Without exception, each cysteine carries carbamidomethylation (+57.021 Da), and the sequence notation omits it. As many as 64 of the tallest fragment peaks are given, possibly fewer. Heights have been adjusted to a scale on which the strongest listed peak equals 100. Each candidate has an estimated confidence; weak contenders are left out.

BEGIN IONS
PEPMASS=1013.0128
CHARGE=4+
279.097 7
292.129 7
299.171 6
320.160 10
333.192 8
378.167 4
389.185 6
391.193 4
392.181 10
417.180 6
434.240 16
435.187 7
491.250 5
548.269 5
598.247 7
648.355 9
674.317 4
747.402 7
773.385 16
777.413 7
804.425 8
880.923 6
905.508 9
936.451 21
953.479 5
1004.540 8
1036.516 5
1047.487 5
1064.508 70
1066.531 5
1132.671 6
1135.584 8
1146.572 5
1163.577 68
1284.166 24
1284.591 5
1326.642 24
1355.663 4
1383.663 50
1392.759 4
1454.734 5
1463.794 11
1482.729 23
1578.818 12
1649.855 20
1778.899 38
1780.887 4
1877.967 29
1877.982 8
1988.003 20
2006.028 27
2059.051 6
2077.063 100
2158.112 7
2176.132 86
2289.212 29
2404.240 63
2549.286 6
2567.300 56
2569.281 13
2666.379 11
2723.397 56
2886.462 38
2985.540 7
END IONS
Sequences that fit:
  MEGVKEVYQVYGVYDIVAQVEADAMEKVKETITWK: confident, 99%
Modified residues: none
Molecular formula: C183H286N42O57S2
Monoisotopic mass: 4048.0213 Da
Matched intensity: 91%
Bond coverage: 25 of 34
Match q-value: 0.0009
Protein: Putative transcriptional regulator, AsnC family (NVIE_029220, A0A060HPZ5)
Protein positions: 25-59
Ions assigned: [(333.192, "y2"), (434.240, "y3"), (777.413, "y6"), (905.508, "y7"), (1132.671, "y9"), (1392.759, "y11"), (1463.794, "y12"), (1578.818, "y13"), (1649.855, "y14"), (1778.899, "y15"), (1877.967, "y16"), (2006.028, "y17"), (2077.063, "y18"), (2176.132, "y19"), (2289.212, "y20"), (2404.240, "y21"), (2567.300, "y22"), (1284.166, "y22 2+"), (2666.379, "y23"), (2723.397, "y24"), (2886.462, "y25"), (2985.540, "y26"), (417.180, "b4"), (674.317, "b6"), (773.385, "b7"), (936.451, "b8"), (1064.508, "b9"), (1163.577, "b10"), (1326.642, "b11"), (1383.663, "b12"), (1482.729, "b13"), (1988.003, "y17-H2O"), (2059.051, "y18-H2O"), (2158.112, "y19-H2O"), (2549.286, "y22-H2O"), (1047.487, "b9-NH3"), (389.185, "a4"), (1036.516, "a9"), (1135.584, "a10"), (1355.663, "a12"), (1454.734, "a13"), (279.097, "int YD"), (292.129, "int YQ"), (299.171, "int VAQ"), (320.160, "int VYG"), (378.167, "int VYD"), (392.181, "int EVY"), (435.187, "int GVYD"), (491.250, "int VYDI")]

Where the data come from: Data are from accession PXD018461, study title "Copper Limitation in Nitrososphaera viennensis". Taxon: Nitrososphaera viennensis EN76. The study examines how the soil ammonia-oxidizing archaeon Nitrososphaera viennensis responds to copper limitation induced by the chelator TETA. Transcriptomics compared copper-limited and copper-replete cultures. Proteomics covered only two copper-limited cultures harvested on day 13, with no control proteomes. Recorded for this sample: strain: EN76; material: cells; treatment: copper limitation (TETA chelator); time: 13 days; extract: TRIzol protein extract. Proteolytic enzyme: trypsin. Which instrument? Q Exactive Plus. The peak lists were processed by MaxQuant, which moves fragments of known charge to their 1+ m/z.